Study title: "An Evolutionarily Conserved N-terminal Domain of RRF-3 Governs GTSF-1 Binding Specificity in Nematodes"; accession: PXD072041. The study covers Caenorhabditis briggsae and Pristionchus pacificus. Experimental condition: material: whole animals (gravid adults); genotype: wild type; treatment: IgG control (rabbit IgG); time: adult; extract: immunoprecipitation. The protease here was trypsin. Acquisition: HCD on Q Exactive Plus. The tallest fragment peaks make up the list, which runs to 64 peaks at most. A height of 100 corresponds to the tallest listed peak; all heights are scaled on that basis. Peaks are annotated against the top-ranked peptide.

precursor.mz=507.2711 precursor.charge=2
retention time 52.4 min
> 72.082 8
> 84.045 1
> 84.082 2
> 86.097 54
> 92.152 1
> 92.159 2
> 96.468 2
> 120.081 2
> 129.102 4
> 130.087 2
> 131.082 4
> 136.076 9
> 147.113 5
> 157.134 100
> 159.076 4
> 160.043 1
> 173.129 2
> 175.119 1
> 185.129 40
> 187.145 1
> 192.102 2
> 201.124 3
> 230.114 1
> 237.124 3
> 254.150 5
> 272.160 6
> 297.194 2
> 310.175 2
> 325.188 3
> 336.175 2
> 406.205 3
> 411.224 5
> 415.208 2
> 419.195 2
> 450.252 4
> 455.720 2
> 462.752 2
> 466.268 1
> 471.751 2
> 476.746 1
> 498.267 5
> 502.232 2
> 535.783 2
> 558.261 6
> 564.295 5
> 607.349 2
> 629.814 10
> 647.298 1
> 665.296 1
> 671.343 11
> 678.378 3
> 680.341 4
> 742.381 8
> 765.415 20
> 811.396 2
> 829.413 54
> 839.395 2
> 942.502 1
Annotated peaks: y1 at 147.113 | y2 at 310.175 | y3 at 411.224 | y4 at 558.261 | y5 at 671.343 | y5++ at 336.175 | y6 at 742.381 | y7 at 829.413 | y7++ at 415.208 | y8 at 942.502 | y8++ at 471.751 | b2 at 185.129 | b3 at 272.160 | y1-H2O at 129.102 | y1-NH3 at 130.087 | y5-CH4SO at 607.349 | y6-CH4SO at 678.378 | y7-CH4SO at 765.415 | y7-H2O at 811.396 | y7-H2O++ at 406.205 | y8-H2O++ at 462.752 | b3-H2O at 254.150 | b4-H2O at 325.188 | a2 at 157.134 | p-H2O++ at 498.267 | internal SA-CO at 131.082 | internal SA at 159.076 | internal LS-CO at 173.129 | internal LS at 201.124 | internal SALM[Oxidation] at 419.195 | immonium K-NH3 at 84.082 | immonium L/I at 86.097 | immonium Y at 136.076
Putative IDs:
1. ALSALM[Oxidation]TYK (0.99)
Modified residues: oxidation on M6; Elemental formula: C45H76N10O14S; Theoretical neutral mass: 1012.5263 Da; Error: +1.3 ppm; Matched intensity: 86%; Bond coverage: 8 of 8; Observed mass: 1012.528 Da; Order not fixed by the main ion series: none